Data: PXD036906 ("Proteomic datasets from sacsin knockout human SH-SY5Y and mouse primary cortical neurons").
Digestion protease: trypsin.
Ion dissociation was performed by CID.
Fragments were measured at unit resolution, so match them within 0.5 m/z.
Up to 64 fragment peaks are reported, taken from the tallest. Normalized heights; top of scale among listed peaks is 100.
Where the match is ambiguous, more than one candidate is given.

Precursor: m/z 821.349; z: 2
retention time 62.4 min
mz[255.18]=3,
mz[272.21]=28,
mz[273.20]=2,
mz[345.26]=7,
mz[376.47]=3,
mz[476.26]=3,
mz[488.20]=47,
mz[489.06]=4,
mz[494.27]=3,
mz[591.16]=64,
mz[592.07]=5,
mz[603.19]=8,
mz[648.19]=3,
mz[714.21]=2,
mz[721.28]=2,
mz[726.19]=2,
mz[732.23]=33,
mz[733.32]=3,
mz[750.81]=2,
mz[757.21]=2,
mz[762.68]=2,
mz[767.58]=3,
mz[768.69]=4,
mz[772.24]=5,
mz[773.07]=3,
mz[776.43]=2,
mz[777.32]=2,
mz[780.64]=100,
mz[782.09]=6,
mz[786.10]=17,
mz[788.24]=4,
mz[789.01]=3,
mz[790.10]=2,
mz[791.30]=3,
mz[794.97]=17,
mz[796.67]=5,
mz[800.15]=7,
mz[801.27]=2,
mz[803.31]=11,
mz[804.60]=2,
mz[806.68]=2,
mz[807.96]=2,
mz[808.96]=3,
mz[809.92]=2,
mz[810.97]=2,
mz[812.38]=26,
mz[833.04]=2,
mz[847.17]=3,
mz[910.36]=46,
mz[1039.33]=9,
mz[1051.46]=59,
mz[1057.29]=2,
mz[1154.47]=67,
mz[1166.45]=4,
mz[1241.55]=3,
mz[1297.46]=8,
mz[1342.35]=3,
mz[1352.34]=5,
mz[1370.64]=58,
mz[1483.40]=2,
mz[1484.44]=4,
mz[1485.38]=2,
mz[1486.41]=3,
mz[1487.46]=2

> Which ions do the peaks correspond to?
272.21,y2 +PR
488.20,y4 +SE
603.19,y5 +D
732.23,y6 +E
847.17,y7 +D
1051.46,y9 +GF
1166.45,y10 +D
1297.46,y11 +M
345.26,b1 +[+229.1629]-D
476.26,b2 +M
591.16,b3 +D
648.19,b4 +G
794.97,b5 +F
910.36,b6 +D
1039.33,b7 +E
1154.47,b8 +D
1241.55,b9 +S
1370.64,b10 +E
255.18,y2-NH3
1352.34,b10-H2O
812.38,parent-H2O++
489.06,y4 13C
592.07,b3 13C
733.32,y6 13C

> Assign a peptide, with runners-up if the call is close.
* [+229.1629]-DMDGFDEDSEPR: very high, 99%

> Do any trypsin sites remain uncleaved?
No missed sites.